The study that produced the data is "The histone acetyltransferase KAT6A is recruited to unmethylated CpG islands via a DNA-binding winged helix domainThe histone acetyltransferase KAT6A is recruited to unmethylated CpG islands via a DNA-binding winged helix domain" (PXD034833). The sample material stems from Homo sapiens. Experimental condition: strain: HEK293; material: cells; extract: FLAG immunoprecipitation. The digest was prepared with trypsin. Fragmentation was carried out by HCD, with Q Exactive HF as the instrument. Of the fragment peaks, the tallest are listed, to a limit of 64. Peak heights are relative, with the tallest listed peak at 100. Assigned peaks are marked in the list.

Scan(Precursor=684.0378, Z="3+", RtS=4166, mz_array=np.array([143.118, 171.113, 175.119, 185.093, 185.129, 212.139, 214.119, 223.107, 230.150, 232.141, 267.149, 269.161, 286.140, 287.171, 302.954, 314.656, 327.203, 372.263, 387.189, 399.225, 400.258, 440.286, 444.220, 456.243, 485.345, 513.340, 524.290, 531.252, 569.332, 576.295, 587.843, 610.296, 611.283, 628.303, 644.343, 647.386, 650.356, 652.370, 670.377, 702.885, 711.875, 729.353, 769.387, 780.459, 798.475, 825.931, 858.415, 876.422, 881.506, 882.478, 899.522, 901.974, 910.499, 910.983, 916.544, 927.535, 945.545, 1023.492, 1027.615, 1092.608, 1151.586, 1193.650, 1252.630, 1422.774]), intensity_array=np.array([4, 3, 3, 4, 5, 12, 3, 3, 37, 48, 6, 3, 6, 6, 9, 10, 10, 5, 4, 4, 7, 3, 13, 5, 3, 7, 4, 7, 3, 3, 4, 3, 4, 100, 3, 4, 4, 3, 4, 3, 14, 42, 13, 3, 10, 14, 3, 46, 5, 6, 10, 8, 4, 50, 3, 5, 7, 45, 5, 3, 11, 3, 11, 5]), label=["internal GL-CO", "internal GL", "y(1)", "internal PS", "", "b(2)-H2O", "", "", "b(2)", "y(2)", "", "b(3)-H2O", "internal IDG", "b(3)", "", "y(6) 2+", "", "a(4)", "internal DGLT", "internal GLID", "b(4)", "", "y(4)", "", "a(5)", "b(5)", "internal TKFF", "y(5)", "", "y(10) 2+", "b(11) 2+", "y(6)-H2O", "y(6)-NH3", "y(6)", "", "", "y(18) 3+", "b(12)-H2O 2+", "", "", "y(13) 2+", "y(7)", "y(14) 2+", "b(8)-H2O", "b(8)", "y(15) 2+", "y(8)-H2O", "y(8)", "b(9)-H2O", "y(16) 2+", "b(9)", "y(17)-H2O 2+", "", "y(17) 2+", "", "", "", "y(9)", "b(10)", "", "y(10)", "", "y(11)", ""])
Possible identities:
1. TKGLIDGLTKFFTPSPDGR (0.99)
Molecular formula: C93H148N24O28
Monoisotopic mass: 2049.0895 Da
Error: +1.0 ppm
Share of listed intensity explained: 87%
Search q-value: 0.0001
Neutral mass: 2049.092 Da